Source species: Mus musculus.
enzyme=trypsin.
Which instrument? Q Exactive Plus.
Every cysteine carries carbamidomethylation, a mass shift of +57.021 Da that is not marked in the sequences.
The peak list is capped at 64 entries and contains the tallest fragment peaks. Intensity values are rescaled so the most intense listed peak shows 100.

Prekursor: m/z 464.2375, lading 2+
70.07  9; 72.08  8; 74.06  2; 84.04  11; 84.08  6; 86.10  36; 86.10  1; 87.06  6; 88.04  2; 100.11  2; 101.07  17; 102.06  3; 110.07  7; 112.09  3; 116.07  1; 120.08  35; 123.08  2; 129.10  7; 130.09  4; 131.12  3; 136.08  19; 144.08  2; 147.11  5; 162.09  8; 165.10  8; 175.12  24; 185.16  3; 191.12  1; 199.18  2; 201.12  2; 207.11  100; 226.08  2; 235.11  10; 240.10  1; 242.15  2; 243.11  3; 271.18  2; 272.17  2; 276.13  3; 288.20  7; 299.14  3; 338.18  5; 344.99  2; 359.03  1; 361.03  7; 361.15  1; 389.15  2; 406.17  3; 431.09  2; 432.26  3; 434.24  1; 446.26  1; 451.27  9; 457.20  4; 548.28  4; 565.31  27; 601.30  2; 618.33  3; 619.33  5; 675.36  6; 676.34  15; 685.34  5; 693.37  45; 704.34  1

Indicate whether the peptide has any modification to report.
None.

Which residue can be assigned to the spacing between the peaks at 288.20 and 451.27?
The interval measures 163.07 and matches tyrosine (Y), residue mass 163.06.

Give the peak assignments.
* 175.12 = y1 +R
* 288.20 = y2 +I
* 451.27 = y3 +Y
* 565.31 = y4 +N
* 693.37 = y5 +Q
* 235.11 = b2 +SF
* 271.18 = y2-NH3
* 434.24 = y3-NH3
* 548.28 = y4-NH3
* 676.34 = y5-NH3
* 207.11 = a2
* 243.11 = int(QN)
* 276.13 = int(FQ)
* 406.17 = int(QNY)
* 84.04 = Imm-Q-NH3
* 86.10 = Imm-L/I
* 87.06 = Imm-N
* 101.07 = Imm-Q
* 112.09 = Imm-R-NH3
* 120.08 = Imm-F
* 136.08 = Imm-Y

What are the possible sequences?
1. SFQNYIR - 99%

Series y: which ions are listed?
y1, y2, y3, y4 and y5.

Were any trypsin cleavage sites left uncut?
No missed sites.

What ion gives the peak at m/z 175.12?
You are looking at y1 at m/z 175.12, which corresponds to the last residue (R), charge 1+.